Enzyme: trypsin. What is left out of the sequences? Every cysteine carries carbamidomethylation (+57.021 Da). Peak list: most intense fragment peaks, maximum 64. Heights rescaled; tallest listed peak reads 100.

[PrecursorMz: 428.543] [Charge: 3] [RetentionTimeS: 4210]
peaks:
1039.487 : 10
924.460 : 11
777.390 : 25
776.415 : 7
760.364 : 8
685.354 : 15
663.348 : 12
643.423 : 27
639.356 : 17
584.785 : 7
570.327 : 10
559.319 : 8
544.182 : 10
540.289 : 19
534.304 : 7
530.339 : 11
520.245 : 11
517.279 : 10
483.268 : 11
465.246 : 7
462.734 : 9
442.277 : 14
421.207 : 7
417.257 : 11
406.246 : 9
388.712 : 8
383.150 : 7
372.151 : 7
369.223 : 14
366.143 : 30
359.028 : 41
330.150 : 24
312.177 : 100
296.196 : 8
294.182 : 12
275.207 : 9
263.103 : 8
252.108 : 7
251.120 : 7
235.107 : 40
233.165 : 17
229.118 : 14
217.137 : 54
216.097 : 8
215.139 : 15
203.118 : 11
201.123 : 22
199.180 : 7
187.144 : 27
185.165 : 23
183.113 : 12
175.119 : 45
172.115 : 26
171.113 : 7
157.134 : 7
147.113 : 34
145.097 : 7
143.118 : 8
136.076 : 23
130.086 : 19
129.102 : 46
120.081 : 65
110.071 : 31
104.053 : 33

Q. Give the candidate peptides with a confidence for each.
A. MLDFNEQMKK, 99%

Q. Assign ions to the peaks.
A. 104.05 is immonium M | 120.08 is immonium F | 129.10 is y1-H2O | 130.09 is y1-NH3 | 147.11 is y1 | 217.14 is a2 | 275.21 is y2 | 372.15 is internal NEQ | 406.25 is y3 | 462.73 is y7++ | 517.28 is y4-NH3 | 520.25 is y8++ | 534.30 is y4 | 663.35 is y5 | 760.36 is y6-NH3 | 777.39 is y6 | 924.46 is y7 | 1039.49 is y8

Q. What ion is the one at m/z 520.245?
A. At m/z 520.245: y8++, corresponding to the last 8 residues (DFNEQMKK), charge 2+.